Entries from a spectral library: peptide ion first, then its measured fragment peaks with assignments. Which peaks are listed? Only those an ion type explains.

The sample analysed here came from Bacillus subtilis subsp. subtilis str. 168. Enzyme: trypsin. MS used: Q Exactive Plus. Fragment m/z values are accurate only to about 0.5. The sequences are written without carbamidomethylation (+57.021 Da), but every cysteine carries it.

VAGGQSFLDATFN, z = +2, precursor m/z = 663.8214
(262.02,13.4) y2-H2O
(280.22,27.7) y2
(396.19,12.9) b5-NH3
(413.36,15.0) b5
(500.33,12.8) b6
(567.27,45.0) y5
(680.36,29.2) y6
(760.33,71.9) b8
(875.28,40.6) b9
(896.36,26.6) y8-H2O
(914.33,24.8) y8
(946.26,94.5) b10
(1029.43,68.1) b11-H2O
(1030.54,12.3) b11-H2O isotope
(1047.58,80.8) b11
(1176.42,14.4) b12-H2O
(1194.40,100.0) b12
Estimated probability: 99%